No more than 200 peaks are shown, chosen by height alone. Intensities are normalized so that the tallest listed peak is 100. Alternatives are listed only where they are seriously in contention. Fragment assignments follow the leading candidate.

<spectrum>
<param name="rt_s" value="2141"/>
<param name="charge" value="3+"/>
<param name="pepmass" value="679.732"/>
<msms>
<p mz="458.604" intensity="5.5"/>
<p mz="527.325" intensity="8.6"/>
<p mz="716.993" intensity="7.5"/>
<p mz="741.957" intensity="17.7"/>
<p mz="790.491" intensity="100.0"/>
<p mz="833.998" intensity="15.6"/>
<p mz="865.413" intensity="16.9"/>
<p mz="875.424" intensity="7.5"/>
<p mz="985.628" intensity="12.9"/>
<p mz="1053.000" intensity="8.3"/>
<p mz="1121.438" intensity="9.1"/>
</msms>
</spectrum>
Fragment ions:
y4-17: 527.325
y14^2: 741.957
y15^2: 790.491
y16^2: 833.998
y9: 985.628
Best hit: EAVASPPTTVVSAALVKQLR (tentative)
Precursor neutral mass: 2036.174 Da

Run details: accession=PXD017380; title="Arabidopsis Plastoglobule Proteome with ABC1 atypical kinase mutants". This one is from Arabidopsis thaliana. The study asks how loss of ABC1 atypical kinases changes the protein composition of chloroplast plastoglobules and thylakoids in Arabidopsis. Wild type and null mutants abc1k1, abc1k3 and abc1k6 were grown on soil, and plastoglobule and thylakoid proteins were separated on two gels (biological replicates). Each lane was cut into gel slices and analysed by label-free LC-MS/MS. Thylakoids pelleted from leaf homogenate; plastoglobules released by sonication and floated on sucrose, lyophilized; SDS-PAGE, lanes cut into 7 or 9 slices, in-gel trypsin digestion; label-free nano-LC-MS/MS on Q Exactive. Sample conditions: strain: Col-0; time: 2.5 weeks growth; medium: soil, 16 hour photoperiod. For digestion, trypsin was used. Run on Q Exactive.